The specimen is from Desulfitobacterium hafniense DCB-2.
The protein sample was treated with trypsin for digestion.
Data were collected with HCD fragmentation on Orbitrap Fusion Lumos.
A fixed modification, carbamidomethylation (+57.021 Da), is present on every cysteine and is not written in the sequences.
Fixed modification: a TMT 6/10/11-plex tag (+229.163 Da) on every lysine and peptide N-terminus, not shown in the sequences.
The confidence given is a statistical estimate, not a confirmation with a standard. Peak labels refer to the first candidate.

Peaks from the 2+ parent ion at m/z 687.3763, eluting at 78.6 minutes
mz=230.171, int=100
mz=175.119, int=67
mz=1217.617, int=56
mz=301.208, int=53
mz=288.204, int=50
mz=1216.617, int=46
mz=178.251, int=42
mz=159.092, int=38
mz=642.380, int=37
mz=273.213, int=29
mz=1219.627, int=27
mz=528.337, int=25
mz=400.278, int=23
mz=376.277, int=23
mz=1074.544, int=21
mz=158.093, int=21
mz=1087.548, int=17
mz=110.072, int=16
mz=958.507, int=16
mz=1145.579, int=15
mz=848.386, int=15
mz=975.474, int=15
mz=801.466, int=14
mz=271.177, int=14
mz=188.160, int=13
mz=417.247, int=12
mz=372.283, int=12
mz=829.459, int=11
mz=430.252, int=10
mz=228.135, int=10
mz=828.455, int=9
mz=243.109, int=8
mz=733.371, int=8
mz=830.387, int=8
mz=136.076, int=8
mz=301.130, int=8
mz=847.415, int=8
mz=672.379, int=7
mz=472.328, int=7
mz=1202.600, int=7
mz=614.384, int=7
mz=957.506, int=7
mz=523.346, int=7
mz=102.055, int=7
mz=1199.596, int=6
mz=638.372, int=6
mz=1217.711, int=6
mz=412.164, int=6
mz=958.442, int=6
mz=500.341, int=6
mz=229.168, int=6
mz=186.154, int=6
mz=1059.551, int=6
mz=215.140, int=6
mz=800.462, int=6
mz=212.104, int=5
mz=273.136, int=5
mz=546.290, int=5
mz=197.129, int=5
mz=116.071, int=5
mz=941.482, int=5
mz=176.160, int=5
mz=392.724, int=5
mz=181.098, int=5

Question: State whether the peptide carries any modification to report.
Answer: No reportable modification.

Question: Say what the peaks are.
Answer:
102.055,imm E
158.093,y1-NH3+
159.092,imm W
175.119,y1+
230.171,cleaved tag
271.177,y2-NH3+
273.213,a1+
288.204,y2+
301.208,b1+
372.283,a2+
400.278,b2+
417.247,y3+
500.341,a3+
528.337,b3+
546.290,y4+
614.384,a4+
642.380,b4+
800.462,a5+
828.455,b5+
957.506,b6+

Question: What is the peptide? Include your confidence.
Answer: AVQNWEELR
Estimated probability: 99%
Not ruled out: nothing close

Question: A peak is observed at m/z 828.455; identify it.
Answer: That's b5+ at m/z 828.455, in other words the first 5 residues (AVQNW), charge 1+.

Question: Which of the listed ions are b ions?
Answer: b1, b2, b3, b4, b5 and b6.